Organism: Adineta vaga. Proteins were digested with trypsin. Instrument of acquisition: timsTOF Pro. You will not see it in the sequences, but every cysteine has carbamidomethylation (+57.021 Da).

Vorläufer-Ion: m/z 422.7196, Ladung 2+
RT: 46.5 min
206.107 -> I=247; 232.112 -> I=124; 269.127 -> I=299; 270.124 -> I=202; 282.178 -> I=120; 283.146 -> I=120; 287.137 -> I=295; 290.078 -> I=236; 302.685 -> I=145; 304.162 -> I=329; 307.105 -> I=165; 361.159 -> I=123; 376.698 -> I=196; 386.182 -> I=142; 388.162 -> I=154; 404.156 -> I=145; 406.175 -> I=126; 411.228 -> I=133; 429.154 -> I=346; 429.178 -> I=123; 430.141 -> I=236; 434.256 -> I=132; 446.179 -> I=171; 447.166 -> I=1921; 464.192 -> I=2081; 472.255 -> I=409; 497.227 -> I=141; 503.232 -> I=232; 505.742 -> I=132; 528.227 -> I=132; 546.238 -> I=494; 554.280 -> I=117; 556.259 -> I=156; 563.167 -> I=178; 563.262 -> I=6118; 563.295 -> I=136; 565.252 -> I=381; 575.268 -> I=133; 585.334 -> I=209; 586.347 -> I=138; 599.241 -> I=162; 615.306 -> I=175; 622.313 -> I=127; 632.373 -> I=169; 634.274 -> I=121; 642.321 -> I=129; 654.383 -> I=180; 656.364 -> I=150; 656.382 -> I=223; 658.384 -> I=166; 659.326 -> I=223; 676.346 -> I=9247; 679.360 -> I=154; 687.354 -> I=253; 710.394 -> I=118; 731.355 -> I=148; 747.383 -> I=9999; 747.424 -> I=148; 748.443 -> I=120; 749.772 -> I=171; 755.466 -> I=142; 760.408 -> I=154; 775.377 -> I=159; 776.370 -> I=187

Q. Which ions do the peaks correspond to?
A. 304.162 is y2; 464.192 is y3; 563.262 is y4; 676.346 is y5; 747.383 is y6; 287.137 is y2-NH3; 446.179 is y3-H2O; 447.166 is y3-NH3; 546.238 is y4-NH3; 659.326 is y5-NH3

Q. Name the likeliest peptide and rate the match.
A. PAIVCER
How sure: 99%

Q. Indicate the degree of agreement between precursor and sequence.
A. Calculated m/z: 422.7209; error: -3.1 ppm.